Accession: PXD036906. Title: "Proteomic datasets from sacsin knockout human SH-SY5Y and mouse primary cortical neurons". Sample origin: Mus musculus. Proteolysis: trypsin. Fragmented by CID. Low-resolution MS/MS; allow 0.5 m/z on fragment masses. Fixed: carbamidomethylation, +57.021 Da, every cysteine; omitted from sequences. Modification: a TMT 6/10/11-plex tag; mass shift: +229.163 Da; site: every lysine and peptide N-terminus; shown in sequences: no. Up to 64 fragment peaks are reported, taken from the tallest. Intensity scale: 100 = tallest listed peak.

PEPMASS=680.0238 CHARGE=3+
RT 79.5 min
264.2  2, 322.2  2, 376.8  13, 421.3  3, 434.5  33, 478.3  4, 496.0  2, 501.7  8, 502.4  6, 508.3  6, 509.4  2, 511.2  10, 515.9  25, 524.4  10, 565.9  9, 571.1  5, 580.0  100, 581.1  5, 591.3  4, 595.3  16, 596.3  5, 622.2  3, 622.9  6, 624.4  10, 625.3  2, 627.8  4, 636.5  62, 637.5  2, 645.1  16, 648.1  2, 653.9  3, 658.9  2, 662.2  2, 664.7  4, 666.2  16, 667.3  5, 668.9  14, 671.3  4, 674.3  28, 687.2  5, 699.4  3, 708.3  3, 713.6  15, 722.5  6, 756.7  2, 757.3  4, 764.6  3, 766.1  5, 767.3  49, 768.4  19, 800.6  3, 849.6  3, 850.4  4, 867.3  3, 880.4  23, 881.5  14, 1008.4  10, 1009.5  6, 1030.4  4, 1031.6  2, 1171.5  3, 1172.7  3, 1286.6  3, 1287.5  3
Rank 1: SGHIQDYQITASSVFR (99%)
PTMs: only the fixed ones
Calculated mass: 2037.0482 Da
Intensity explained: 78%
Bonds covered: 12 of 15
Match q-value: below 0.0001
Neutral mass: 2037.050 Da
Stretches of unproven order: S1-H3, F15-R16
Identified fragments: {"322.2": "y2", "376.8": "b5++", "421.3": "y3", "434.5": "b6++", "508.3": "y4", "509.4": "y4 M+1", "511.2": "b3", "515.9": "b7++", "580.0": "b8++", "595.3": "y5", "596.3": "y5 M+1", "624.4": "b4", "625.3": "b4 M+1", "636.5": "b9++", "666.2": "y6", "667.3": "y6 M+1", "674.3": "precursor-H2O+++", "713.6": "b11-H2O++", "722.5": "b11++", "764.6": "y13++", "766.1": "b12++", "767.3": "y7", "768.4": "y7 M+1", "867.3": "b6", "880.4": "y8", "881.5": "y8 M+1", "1008.4": "y9", "1009.5": "y9 M+1", "1030.4": "b7", "1171.5": "y10", "1172.7": "y10 M+1", "1286.6": "y11", "1287.5": "y11 M+1"}